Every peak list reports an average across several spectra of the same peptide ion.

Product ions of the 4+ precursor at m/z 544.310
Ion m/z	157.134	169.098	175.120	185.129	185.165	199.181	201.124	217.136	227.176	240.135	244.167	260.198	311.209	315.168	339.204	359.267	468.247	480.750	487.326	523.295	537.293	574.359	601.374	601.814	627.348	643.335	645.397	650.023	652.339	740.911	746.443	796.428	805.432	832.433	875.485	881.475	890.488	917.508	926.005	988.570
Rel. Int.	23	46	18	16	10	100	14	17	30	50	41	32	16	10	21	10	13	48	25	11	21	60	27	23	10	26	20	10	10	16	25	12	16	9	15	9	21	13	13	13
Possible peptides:
1. LIPAAVEGGLHQIETASGAVLK (confidence 99%)
Mods: none
Molecular formula: C97H164N26O30
Calculated monoisotopic mass: 2173.2107 Da
Bonds covered: 14 of 21
Source protein: Alkyl hydroperoxide reductase subunit F (ahpF, P35340)
Location: 293-314
Protein's organism: Escherichia coli
Explained peaks:
mz,ion
169.10,int PA
199.18,a2
227.18,b2
240.14,int PAA
244.17,y5 2+
260.20,y2
315.17,int SGAV
339.20,int PAAV
359.27,y3
468.25,int PAAVE
487.33,y5
537.29,y16 3+
574.36,y6
627.35,y12 2+
645.40,y7
650.02,y20 3+
740.91,y15 2+
746.44,y8
796.43,y16-H2O 2+
805.43,y16 2+
875.49,y9
881.48,y18-H2O 2+
890.49,y18 2+
926.01,y19 2+
988.57,y10

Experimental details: In terms of species, the sample is from Escherichia coli. Precursors were fragmented using HCD.